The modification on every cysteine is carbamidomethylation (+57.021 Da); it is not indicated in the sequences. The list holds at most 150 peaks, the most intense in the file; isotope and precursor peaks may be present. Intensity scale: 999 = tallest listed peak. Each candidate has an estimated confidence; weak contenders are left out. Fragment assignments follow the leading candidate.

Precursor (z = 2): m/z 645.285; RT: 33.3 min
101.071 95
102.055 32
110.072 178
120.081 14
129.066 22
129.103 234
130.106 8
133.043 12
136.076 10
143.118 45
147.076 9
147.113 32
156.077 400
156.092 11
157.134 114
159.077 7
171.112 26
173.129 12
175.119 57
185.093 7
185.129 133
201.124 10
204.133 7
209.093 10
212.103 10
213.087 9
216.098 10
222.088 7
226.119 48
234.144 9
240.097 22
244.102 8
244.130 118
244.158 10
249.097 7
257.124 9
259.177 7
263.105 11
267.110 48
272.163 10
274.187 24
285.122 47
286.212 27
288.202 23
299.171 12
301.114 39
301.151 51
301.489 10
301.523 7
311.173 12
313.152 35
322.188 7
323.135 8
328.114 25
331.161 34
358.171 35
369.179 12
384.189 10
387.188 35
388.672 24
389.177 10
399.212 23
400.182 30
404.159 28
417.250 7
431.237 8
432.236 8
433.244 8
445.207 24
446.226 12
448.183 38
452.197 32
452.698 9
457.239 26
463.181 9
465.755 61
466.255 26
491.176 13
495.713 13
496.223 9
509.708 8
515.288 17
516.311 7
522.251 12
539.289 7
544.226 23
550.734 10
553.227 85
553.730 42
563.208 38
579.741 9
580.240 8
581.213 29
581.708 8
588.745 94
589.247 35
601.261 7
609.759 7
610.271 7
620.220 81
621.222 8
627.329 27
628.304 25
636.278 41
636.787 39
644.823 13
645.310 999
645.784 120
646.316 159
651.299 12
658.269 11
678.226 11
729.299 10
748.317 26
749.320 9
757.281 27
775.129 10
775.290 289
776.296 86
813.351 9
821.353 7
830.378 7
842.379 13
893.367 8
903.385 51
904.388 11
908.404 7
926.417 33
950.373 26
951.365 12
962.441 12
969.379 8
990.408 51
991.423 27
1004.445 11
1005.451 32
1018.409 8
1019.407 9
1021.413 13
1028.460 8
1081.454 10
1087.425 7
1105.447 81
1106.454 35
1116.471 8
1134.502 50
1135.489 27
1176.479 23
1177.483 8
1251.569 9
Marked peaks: y1 +H = 156.08, y2 +E = 285.12, y3 +Y = 448.18, y4 +D = 563.21, y6 +PD = 775.29, y7 +K = 903.39, y7 2+ = 452.20, y8 +D = 1018.41, y8 2+ = 509.71, y9 +S = 1105.45, y9 2+ = 553.23, y10 +A = 1176.48, y10 2+ = 588.75, b2 +LA = 185.13, b3 +S = 272.16, b4 +D = 387.19, b5 +K = 515.29, b9 = 1005.45, b10 +E = 1134.50, y2-H2O = 267.11, y6-H2O = 757.28, y9-H2O = 1087.43, y9-H2O 2+ = 544.23, y10-H2O 2+ = 579.74, b4-H2O = 369.18, a2 = 157.13, precursor-H2O 2+ = 636.28, internal AS = 159.08, internal PD-CO = 185.09, internal PD = 213.09, internal DK = 244.13, internal SDK-H2O = 313.15, internal PDD = 328.11, internal SDK = 331.16, internal PDDY = 491.18, internal PDDYE = 620.22, imm E = 102.06, imm H = 110.07, imm Y = 136.08, y7 2+ isotope = 452.70, y9 2+ isotope = 553.73, y10-H2O 2+ isotope = 580.24, y10 2+ isotope = 589.25, internal PDDYE isotope = 621.22, y6 isotope = 776.30, y7 isotope = 904.39, y8 isotope = 1019.41, y9 isotope = 1106.45, y10 isotope = 1177.48
Best match: LASDKPDDYEH
Reliability: 99%
Competing matches: nothing close
Mods: none
Elemental formula: C55H80N14O22
Share of listed intensity explained: 44%
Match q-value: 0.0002
Source protein: mRNA (guanine-N(7))-methyltransferase (RNMT, A0A8V0XB54)
Location: 183-193
Taxon: Gallus gallus
Observed mass: 1288.555 Da
Cleavage: one end was not made by the enzyme
Residues the ladder does not order: P6-D7

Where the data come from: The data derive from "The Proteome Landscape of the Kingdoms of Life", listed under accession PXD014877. Sample details: organism: Gallus gallus; fraction: high-pH fraction 7. Digestion enzyme: trypsin. Instrument and fragmentation method: Q Exactive, HCD.